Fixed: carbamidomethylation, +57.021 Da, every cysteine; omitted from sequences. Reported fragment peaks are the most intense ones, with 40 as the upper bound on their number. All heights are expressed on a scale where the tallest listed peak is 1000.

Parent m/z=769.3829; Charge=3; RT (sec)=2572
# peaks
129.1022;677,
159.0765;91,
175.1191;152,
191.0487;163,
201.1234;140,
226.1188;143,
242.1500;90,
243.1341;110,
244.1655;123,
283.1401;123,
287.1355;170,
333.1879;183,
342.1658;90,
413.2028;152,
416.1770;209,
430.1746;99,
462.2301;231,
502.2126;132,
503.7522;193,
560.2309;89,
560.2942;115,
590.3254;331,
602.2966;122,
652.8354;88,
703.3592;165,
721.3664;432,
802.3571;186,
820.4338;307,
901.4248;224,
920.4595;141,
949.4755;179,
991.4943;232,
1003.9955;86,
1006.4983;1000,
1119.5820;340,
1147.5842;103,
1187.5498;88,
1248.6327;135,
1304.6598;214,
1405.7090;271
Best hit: GDKDGSLEVTGQLGEVMKESAR - confident, 99%
Mods: none
Calculated mass: 2305.1220 Da
Precursor error: +2.1 ppm
Explained intensity: 70%
Bonds covered: 14 of 21
Taxon: Homo sapiens
Measured neutral mass: 2305.127 Da
Stretches of unproven order: G1-D4, G5-S6, L7-E8, G11-Q12, S20-A21
Identified fragments: 159.0765 -> int. TG, 175.1191 -> y1, 201.1234 -> int. SL, 242.1500 -> int. QL, 243.1341 -> int. LE, 283.1401 -> b3-H2O, 287.1355 -> int. TGQ, 333.1879 -> y3, 416.1770 -> b4, 462.2301 -> y4, 503.7522 -> y9++, 560.2309 -> b6, 560.2942 -> y10++, 590.3254 -> y5, 652.8354 -> y12++, 703.3592 -> y13++, 721.3664 -> y6, 802.3571 -> b8, 820.4338 -> y7, 901.4248 -> b9, 949.4755 -> y8, 1006.4983 -> y9, 1119.5820 -> y10, 1187.5498 -> b12, 1304.6598 -> y12, 1405.7090 -> y13

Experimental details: The sample was prepared from Homo sapiens. Conditions of this sample: clinical group: histologically normal; time: fetal; material: testis; extract: basic reversed-phase peptide fractionation; method: basic reversed-phase fractionation, LTQ Orbitrap Elite; fraction: 19. Protease for the digest: trypsin. Fragmentation type: HCD.